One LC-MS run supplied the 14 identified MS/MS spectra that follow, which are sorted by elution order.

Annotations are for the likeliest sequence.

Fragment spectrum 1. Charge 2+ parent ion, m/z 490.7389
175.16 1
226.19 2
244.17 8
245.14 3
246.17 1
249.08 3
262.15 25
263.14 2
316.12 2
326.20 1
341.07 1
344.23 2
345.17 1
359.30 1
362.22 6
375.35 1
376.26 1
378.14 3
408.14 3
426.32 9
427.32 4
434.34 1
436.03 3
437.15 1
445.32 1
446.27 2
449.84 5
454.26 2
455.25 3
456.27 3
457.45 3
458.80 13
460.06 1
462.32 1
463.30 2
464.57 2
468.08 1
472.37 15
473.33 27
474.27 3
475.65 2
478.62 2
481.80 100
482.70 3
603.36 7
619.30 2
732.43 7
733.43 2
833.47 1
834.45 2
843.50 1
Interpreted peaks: 362.22 = y3 +SQK, 603.36 = y5 +LQ, 732.43 = y6 +E, 249.08 = b2 +M[+15.9949]T, 378.14 = b3 +E, 619.30 = b5 +LQ, 472.37 = y4-H2O, 473.33 = y4-NH3 or b4-H2O, 481.80 = precursor-H2O(2+), 733.43 = y6 iso1
Ranking:
#1 M[+15.9949]TELQSQK: very high, 99%
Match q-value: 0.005; Organism: Butyrivibrio fibrisolvens; Order taken from the database: M1-T2, L4-Q5, S6-K8

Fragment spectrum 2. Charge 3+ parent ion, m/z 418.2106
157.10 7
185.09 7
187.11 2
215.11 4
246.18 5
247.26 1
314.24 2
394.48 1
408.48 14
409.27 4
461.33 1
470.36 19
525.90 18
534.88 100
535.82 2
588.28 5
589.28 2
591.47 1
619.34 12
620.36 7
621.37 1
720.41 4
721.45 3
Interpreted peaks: 246.18 = y2 +AR, 470.36 = y8(2+), 534.88 = y9(2+) +E, 185.09 = b2 +AI, 314.24 = b3 +E, 525.90 = y9-H2O(2+)
Ranking:
#1 AIEGEKDTYAR: very high, 99%
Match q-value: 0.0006; Organism: Butyrivibrio fibrisolvens; Order taken from the database: A1-I2, G4-Y9, A10-R11

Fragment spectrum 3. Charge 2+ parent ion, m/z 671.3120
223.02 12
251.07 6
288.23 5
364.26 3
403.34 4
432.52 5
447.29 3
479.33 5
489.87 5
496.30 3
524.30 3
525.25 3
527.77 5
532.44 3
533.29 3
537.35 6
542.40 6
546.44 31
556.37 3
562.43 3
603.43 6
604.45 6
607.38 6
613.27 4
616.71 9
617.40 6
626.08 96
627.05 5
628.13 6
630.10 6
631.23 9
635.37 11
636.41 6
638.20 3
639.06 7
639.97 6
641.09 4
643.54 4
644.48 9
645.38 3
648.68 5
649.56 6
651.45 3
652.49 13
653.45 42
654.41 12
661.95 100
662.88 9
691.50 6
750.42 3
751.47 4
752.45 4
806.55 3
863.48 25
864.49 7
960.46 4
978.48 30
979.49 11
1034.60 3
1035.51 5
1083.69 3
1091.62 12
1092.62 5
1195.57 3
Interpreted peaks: 447.29 = y4, 562.43 = y5 +D, 691.50 = y6 +E, 806.55 = y7 +D, 863.48 = y8 +G, 978.48 = y9 +D, 1091.62 = y10 +I, 546.44 = y10(2+), 251.07 = b2 +SY, 364.26 = b3 +I, 479.33 = b4 +D, 651.45 = b6 +GD, 1195.57 = b11, 960.46 = y9-H2O, 223.02 = a2, 661.95 = precursor-H2O(2+), 864.49 = y8 iso1, 979.49 = y9 iso1, 1092.62 = y10 iso1
Ranking:
#1 SYIDGDEDTKAK: very high, 99%
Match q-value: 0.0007; Organism: Butyrivibrio fibrisolvens; Order taken from the database: S1-Y2, T9-A11

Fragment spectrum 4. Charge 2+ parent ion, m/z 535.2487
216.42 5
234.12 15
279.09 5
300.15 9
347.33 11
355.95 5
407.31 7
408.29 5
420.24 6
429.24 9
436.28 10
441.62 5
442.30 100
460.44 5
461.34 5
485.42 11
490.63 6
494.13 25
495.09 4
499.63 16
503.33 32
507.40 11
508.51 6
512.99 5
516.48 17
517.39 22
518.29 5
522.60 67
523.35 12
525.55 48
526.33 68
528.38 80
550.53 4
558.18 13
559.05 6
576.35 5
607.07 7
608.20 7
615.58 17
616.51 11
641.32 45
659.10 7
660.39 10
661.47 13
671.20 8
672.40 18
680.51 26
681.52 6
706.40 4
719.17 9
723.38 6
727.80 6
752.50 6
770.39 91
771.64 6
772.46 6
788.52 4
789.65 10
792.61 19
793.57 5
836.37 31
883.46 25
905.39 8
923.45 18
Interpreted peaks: 234.12 = y2 +SK, 347.33 = y3 +L, 494.13 = y4 +M[+15.9949], 641.32 = y5 +M[+15.9949], 770.39 = y6 +E, 883.46 = y7 +I, 442.30 = y7(2+), 300.15 = b3 +ADI, 429.24 = b4 +E, 576.35 = b5 +M[+15.9949], 723.38 = b6 +M[+15.9949], 836.37 = b7 +L, 923.45 = b8 +S, 558.18 = b5-H2O, 905.39 = b8-H2O, 526.33 = precursor-H2O(2+), 495.09 = y4 iso1, 559.05 = b5-H2O iso1
Ranking:
#1 ADIEM[+15.9949]M[+15.9949]LSK: very high, 99%
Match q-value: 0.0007; Organism: Butyrivibrio fibrisolvens; Order taken from the database: A1-D2

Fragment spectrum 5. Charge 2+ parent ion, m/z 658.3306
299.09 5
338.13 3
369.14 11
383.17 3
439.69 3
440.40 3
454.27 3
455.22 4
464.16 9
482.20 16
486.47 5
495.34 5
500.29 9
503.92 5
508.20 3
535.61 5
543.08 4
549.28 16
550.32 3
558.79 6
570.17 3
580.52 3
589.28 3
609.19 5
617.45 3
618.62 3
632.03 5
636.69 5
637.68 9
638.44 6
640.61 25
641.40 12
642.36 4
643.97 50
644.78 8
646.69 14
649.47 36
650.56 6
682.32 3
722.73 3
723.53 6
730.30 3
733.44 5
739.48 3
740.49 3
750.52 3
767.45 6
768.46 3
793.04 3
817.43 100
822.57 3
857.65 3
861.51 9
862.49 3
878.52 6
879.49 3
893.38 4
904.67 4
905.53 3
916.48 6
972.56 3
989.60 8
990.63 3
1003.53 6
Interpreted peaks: 549.28 = y5, 733.44 = y7 +AI, 861.51 = y8 +Q, 989.60 = y9 +Q, 455.22 = b3 +YYQ, 767.45 = b6 +QAI, 972.56 = y9-NH3, 299.09 = a2, 649.47 = precursor-H2O(2+), 550.32 = y5 iso1, 768.46 = b6 iso1, 862.49 = y8 iso1, 990.63 = y9 iso1
Ranking:
#1 YYQQAISIDSK: high, 90%
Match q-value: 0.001; Organism: Butyrivibrio fibrisolvens; Order taken from the database: A5-I6, S7-K11

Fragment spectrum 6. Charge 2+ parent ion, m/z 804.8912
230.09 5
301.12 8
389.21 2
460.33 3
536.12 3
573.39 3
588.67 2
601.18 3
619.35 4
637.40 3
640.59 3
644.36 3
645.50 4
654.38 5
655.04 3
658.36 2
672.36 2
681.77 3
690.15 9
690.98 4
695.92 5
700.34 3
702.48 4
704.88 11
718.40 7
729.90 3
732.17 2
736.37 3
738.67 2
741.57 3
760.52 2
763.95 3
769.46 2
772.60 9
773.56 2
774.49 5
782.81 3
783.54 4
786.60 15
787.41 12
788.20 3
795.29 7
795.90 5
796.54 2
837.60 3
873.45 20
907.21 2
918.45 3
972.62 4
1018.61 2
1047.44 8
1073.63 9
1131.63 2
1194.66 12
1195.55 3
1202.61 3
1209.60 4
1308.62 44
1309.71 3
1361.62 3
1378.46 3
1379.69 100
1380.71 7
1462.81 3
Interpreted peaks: 389.21 = y3 +NQK, 460.33 = y4 +A, 573.39 = y5 +L, 702.48 = y6 +E, 1047.44 = y9 +TDE, 1194.66 = y10 +M[+15.9949], 654.38 = y11(2+) +I, 704.88 = y12(2+) +T, 1462.81 = b13, 760.52 = b7-H2O, 1018.61 = b9-H2O, 1131.63 = b10-H2O, 1202.61 = b11-H2O, 1195.55 = y10 iso1
Ranking:
#1 SITIM[+15.9949]TDEELANQK: high, 90%
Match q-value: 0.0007; Organism: Butyrivibrio fibrisolvens; Order taken from the database: S1-I2, T6-E8, N12-Q13

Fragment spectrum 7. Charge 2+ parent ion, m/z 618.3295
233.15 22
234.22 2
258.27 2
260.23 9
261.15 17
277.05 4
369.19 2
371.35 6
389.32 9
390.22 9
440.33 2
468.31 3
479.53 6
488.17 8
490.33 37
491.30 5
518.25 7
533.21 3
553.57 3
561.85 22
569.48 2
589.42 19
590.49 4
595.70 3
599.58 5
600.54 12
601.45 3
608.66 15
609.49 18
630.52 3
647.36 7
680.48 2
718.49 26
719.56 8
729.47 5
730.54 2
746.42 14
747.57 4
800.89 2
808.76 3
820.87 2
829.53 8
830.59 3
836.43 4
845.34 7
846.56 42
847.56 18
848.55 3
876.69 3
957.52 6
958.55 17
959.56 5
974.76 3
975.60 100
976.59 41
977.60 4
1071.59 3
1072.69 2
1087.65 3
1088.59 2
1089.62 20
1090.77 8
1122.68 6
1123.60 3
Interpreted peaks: 260.23 = y2 +IK, 389.32 = y3 +E, 490.33 = y4 +T, 589.42 = y5 +V, 718.49 = y6 +E, 846.56 = y7 +Q, 975.60 = y8 +E, 1122.68 = y9 +F, 561.85 = y9(2+), 261.15 = b2 +LF, 390.22 = b3 +E, 518.25 = b4 +Q, 647.36 = b5 +E, 746.42 = b6 +V, 1089.62 = b9 +TEI, 371.35 = y3-H2O, 957.52 = y8-H2O, 729.47 = b6-NH3, 1071.59 = b9-H2O, 233.15 = a2, 958.55 = b8-H2O or y8-NH3, 609.49 = precursor-H2O(2+), 491.30 = y4 iso1, 590.49 = y5 iso1, 719.56 = y6 iso1, 730.54 = b6-NH3 iso1, 747.57 = b6 iso1, 1090.77 = b9 iso1, 1123.60 = y9 iso1
Ranking:
#1 LFEQEVTEIK: very high, 99%
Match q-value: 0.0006; Organism: Butyrivibrio fibrisolvens; Order taken from the database: none

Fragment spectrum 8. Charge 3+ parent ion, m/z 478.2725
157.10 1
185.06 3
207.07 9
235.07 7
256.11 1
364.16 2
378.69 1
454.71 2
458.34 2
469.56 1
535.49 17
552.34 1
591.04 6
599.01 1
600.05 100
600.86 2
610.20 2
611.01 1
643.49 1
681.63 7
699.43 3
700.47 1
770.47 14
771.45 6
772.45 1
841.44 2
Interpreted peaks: 535.49 = y10(2+), 600.05 = y11(2+) +E, 681.63 = y12(2+) +Y, 454.71 = y12(3+), 235.07 = b2 +AY, 591.04 = y11-H2O(2+), 207.07 = a2
Ranking:
#1 AYELSLLGKPVDK: very high, 99%
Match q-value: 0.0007; Organism: Butyrivibrio fibrisolvens; Order taken from the database: L4-K13

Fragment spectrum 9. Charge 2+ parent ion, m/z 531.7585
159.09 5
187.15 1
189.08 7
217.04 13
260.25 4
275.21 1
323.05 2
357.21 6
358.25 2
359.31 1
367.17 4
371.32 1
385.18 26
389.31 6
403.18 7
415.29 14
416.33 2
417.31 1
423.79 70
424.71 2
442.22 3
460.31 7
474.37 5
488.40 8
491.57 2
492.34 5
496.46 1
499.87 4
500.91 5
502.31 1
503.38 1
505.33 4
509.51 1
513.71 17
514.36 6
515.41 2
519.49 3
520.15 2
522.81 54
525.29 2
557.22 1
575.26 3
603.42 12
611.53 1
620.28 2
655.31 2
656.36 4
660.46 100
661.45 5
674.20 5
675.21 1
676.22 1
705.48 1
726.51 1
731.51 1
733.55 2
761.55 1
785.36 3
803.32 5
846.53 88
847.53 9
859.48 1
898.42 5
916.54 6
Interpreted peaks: 260.25 = y2 +LK, 389.31 = y3 +E, 488.40 = y4 +V, 603.42 = y5 +D, 660.46 = y6 +G, 846.53 = y7 +W, 423.79 = y7(2+), 474.37 = y8(2+) +T, 217.04 = b2 +DT, 403.18 = b3 +W, 460.31 = b4 +G, 575.26 = b5 +D, 803.32 = b7 +VE, 916.54 = b8 +L, 385.18 = b3-H2O, 442.22 = b4-H2O, 656.36 = b6-H2O, 785.36 = b7-H2O, 898.42 = b8-H2O, 189.08 = a2, 522.81 = precursor-H2O(2+), 159.09 = imm W, 661.45 = y6 iso1, 847.53 = y7 iso1
Ranking:
#1 DTWGDVELK: very high, 99%
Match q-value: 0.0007; Organism: Butyrivibrio fibrisolvens; Order taken from the database: none

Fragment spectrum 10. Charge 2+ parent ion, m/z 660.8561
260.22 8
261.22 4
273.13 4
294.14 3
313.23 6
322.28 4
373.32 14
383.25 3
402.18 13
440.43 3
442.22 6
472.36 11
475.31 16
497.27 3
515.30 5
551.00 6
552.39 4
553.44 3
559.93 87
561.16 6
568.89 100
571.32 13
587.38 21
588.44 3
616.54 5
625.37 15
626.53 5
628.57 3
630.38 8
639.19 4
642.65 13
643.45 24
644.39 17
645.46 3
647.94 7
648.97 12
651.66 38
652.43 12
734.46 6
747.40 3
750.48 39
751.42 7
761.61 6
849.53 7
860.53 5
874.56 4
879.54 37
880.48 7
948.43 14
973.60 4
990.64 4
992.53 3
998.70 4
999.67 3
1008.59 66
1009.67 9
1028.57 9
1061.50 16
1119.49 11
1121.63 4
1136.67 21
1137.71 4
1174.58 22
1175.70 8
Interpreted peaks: 260.22 = y2 +IK, 373.32 = y3 +L, 472.36 = y4 +V, 587.38 = y5 +D, 750.48 = y6 +Y, 879.54 = y7 +E, 440.43 = y7(2+), 1008.59 = y8 +E, 1136.67 = y9 +Q, 568.89 = y9(2+), 625.37 = y10(2+) +L, 313.23 = b3 +ALQ, 442.22 = b4 +E, 571.32 = b5 +E, 734.46 = b6 +Y, 849.53 = b7 +D, 948.43 = b8 +V, 1061.50 = b9 +L, 1174.58 = b10 +I, 990.64 = y8-H2O, 1119.49 = y9-NH3, 559.93 = y9-H2O(2+), 651.66 = precursor-H2O(2+), 588.44 = y5 iso1, 751.42 = y6 iso1, 880.48 = y7 iso1, 1009.67 = y8 iso1, 1137.71 = y9 iso1, 1175.70 = b10 iso1
Ranking:
#1 ALQEEYDVLIK: very high, 99%
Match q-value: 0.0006; Organism: Butyrivibrio fibrisolvens; Order taken from the database: none

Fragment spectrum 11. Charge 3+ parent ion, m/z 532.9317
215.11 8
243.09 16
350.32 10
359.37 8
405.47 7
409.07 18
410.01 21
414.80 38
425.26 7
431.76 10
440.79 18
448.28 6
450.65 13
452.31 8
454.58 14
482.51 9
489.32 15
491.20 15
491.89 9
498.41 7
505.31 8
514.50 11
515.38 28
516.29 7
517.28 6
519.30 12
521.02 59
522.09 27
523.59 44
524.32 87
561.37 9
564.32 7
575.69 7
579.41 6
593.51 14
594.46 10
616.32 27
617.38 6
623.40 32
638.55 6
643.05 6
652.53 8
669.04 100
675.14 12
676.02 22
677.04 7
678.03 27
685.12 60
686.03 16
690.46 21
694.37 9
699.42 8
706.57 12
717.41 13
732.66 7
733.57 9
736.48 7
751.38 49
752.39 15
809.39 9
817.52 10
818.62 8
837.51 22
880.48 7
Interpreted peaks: 579.41 = y5, 694.37 = y6 +D, 751.38 = y7 +G, 880.48 = y8 +E, 440.79 = y8(2+), 491.20 = y9(2+) +T, 678.03 = y12(2+) +PLY, 243.09 = b2 +IE, 616.32 = b5 +PLY, 717.41 = b6 +T, 452.31 = b8(2+) +EG, 652.53 = b12(2+), 561.37 = y5-H2O, 669.04 = y12-H2O(2+), 699.42 = b6-H2O, 414.80 = b7-H2O(2+), 215.11 = a2, 425.26 = a4, 617.38 = b5 iso1, 752.39 = y7 iso1
Ranking:
#1 IEPLYTEGDDAVFK: high, 90%
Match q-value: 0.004; Organism: Butyrivibrio fibrisolvens; Order taken from the database: I1-E2, P3-Y5, D10-V12, F13-K14

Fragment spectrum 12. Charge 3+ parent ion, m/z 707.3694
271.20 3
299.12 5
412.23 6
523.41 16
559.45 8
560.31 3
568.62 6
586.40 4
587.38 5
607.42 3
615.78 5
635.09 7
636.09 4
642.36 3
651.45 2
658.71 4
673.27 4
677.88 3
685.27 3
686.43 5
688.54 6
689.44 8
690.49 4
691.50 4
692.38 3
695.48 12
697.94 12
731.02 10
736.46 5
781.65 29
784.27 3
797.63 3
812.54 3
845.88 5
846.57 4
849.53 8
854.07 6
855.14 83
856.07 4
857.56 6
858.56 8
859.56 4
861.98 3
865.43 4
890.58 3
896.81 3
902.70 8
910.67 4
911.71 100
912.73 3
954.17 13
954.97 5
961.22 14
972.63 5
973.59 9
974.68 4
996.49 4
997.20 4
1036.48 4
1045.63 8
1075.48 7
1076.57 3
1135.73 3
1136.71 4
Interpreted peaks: 736.46 = y6, 849.53 = y7 +I, 1045.63 = y9 +PV, 523.41 = y9(2+), 731.02 = y13(2+), 781.65 = y14(2+) +T, 855.14 = y15(2+) +F, 911.71 = y16(2+) +L, 961.22 = y17(2+) +V, 299.12 = b4, 412.23 = b5 +L, 559.45 = b6 +F, 890.58 = b9 +TDD, 1075.48 = b11 +GK, 902.70 = y16-H2O(2+), 560.31 = b6 iso1, 1076.57 = b11 iso1
Ranking:
#1 AGAVLFTDDGKPVIEESLMK: very high, 99%
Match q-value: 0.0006; Organism: Butyrivibrio fibrisolvens; Order taken from the database: A1-A3, G10-K11, P12-V13, E15-K20

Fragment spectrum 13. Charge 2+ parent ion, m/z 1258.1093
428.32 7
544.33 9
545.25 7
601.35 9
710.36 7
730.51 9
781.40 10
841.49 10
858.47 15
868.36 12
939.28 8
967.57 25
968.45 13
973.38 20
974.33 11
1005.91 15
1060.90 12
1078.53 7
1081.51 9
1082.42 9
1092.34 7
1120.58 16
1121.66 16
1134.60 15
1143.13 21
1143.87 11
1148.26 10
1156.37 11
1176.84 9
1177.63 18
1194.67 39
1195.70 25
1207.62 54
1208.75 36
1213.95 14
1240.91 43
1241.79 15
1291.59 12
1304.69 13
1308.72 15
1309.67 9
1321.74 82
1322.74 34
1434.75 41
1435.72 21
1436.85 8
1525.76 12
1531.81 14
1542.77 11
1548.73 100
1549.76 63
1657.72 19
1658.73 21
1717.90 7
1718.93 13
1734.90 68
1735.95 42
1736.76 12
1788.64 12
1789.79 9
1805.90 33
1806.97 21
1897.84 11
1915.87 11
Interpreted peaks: 544.33 = y5, 601.35 = y6 +G, 730.51 = y7 +E, 858.47 = y8 +Q, 973.38 = y9 +D, 1120.58 = y10 +F, 1207.62 = y11 +S, 1321.74 = y12 +N, 1434.75 = y13 +L, 1548.73 = y14 +N, 1734.90 = y15 +W, 1805.90 = y16 +A, 1005.91 = y18(2+) +GF, 1143.13 = y20(2+) +FQ, 710.36 = b6, 781.40 = b7 +A, 967.57 = b8 +W, 1081.51 = b9 +N, 1194.67 = b10 +L, 1308.72 = b11 +N, 1542.77 = b13 +SF, 1657.72 = b14 +D, 428.32 = y4-NH3, 841.49 = y8-NH3, 1304.69 = y12-NH3, 1531.81 = y14-NH3, 1717.90 = y15-NH3, 1177.63 = b10-NH3, 1291.59 = b11-NH3, 1525.76 = b13-NH3, 1897.84 = b16-NH3, 939.28 = a8, 968.45 = b8 iso1, 974.33 = y9 iso1, 1195.70 = b10 iso1, 1208.75 = y11 iso1, 1309.67 = b11 iso1, 1322.74 = y12 iso1, 1435.72 = y13 iso1, 1549.76 = y14 iso1, 1658.73 = b14 iso1, 1735.95 = y15 iso1, 1806.97 = y16 iso1
Ranking:
#1 VMFQGFAWNLNSFDQEGVQLGK: very high, 99%
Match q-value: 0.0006; Organism: Butyrivibrio fibrisolvens; Order taken from the database: V1-M2, F3-Q4, G5-F6, V18-K22

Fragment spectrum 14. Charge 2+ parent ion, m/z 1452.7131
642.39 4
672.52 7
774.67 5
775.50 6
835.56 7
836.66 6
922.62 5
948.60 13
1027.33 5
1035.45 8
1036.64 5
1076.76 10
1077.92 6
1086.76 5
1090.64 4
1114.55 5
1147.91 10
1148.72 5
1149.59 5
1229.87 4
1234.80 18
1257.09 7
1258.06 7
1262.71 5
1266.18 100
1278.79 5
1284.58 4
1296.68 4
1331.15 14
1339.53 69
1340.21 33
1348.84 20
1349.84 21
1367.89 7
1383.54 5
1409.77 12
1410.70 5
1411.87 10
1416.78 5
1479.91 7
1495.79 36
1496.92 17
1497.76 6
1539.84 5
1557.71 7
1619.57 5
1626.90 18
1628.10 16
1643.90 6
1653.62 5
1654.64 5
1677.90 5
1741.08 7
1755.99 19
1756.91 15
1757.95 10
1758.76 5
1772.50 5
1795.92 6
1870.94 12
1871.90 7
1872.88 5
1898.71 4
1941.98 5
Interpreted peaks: 672.52 = y6, 835.56 = y7 +Y, 948.60 = y8 +I, 1076.76 = y9 +Q, 1147.91 = y10 +A, 1234.80 = y11 +S, 1348.84 = y12 +N, 1495.79 = y13 +F, 1626.90 = y14 +M, 1755.99 = y15 +E, 1870.94 = y16 +D, 1941.98 = y17 +A, 1339.53 = y23(2+), 1149.59 = b10, 1278.79 = b11 +E, 1409.77 = b12 +M, 1539.84 = b13-NH3, 1077.92 = y9 iso1, 1148.72 = y10 iso1, 1349.84 = y12 iso1, 1410.70 = b12 iso1, 1496.92 = y13 iso1, 1628.10 = y14 iso1, 1756.91 = y15 iso1, 1871.90 = y16 iso1
Ranking:
#1 NIFPFQESADEMFNSAQIYELAVLK: very high, 99%
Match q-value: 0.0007; Organism: Butyrivibrio fibrisolvens; Order taken from the database: N1-I2, F3-S8, E20-K25

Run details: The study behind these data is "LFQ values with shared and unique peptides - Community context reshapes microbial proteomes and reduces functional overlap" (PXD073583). Sample conditions: medium: YCFA medium. Proteolysis: trypsin. Fragmented using CID. Fragment tolerance: 0.5 m/z.